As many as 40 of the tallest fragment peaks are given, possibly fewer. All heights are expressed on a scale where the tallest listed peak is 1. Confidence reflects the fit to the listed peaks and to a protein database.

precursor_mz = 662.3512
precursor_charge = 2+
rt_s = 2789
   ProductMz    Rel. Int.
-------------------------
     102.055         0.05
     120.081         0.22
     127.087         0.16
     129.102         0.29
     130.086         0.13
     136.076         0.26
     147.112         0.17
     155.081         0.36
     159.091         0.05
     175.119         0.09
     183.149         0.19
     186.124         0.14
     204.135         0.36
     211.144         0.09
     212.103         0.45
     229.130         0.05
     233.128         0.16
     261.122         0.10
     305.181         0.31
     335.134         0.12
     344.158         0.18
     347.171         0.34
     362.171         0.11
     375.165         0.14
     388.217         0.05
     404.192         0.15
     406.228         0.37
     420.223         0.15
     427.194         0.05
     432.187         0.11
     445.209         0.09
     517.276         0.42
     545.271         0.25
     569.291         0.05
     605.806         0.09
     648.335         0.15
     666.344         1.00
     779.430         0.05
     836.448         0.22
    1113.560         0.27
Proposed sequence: LPGGYGLPYTTGK
Chance of being right: 0.99
Mods: none; Formula: C62H94N14O18; Calculated mass: 1322.6871 Da; Explained intensity: 84%; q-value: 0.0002; Neutral mass: 1322.688 Da
Marked peaks:
ion	m/z
internal-PG-28	127.09
y1-18	129.10
y1-17	130.09
imm. Y	136.08
y1	147.11
internal-PG	155.08
a2	183.15
y2-18	186.12
y2	204.14
b2	211.14
internal-PGG	212.10
internal-PY-28	233.13
internal-PY	261.12
y3	305.18
internal-GGYG	335.13
internal-PYT-18	344.16
internal-PYT	362.17
internal-PGGY	375.17
y4-18	388.22
y4	406.23
internal-PGGYG	432.19
a6	517.28
b6	545.27
y5	569.29
y12^2	605.81
y6-18	648.34
y6	666.34
y7	779.43
y8	836.45
y11	1113.56

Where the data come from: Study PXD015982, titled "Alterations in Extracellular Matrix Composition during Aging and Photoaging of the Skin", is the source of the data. organism=Homo sapiens. Sample details: material: skin, forearm (sun-exposed). Proteolytic enzyme: trypsin. Data acquired on LTQ Orbitrap Velos.